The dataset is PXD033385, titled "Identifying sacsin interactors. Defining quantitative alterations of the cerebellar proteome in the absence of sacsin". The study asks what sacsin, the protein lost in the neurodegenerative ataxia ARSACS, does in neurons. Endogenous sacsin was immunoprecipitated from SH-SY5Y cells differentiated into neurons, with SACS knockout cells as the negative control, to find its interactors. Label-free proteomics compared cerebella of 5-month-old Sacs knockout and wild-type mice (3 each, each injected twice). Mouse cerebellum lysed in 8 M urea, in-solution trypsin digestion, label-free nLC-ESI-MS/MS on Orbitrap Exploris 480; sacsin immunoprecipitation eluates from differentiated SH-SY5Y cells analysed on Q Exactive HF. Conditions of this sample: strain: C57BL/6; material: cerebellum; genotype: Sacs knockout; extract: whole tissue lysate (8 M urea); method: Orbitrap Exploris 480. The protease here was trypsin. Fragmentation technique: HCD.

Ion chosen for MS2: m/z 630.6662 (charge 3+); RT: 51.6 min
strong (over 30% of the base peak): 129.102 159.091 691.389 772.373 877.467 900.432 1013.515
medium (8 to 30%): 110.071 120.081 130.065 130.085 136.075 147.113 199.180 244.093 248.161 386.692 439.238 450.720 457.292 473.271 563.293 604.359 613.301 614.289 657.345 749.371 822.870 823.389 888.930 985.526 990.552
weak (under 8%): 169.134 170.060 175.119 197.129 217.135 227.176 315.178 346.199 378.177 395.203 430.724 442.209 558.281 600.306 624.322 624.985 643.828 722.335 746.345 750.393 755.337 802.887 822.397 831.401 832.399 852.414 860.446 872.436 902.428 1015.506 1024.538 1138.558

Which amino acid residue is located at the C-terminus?
Lysine (K)

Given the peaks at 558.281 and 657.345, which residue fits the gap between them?
Here the gap is 99.064, a match for valine (V) with its residue mass of 99.068.

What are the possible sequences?
WRNTVDQIWSFGPRK [very strong]

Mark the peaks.
147.113: y1+ | 457.292: y4+ | 604.359: y5+ | 691.389: y6+ | 346.199: y6++ | 877.467: y7+ | 439.238: y7++ | 990.552: y8+ | 558.281: b4+ | 657.345: b5+ | 772.373: b6+ | 386.692: b6++ | 900.432: b7+ | 450.720: b7++ | 1013.515: b8+ | 600.306: b9++ | 872.436: b14++ | 129.102: y1-H2O+ | 130.085: y1-NH3+ | 860.446: y7-NH3+ | 430.724: y7-NH3++ | 378.177: b6-NH3++ | 442.209: b7-NH3++ | 985.526: a8+ | 624.985: p-NH3+++ | 244.093: int(DQ) | 120.081: imm(F) | 159.091: imm(W)

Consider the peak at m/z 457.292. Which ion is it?
That's y4+ at m/z 457.292, in other words the last 4 residues (GPRK), charge 1+.

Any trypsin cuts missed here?
2 left uncut: after R2 and R14.

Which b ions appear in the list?
b4, b5, b6, b7, b8, b9 and b14.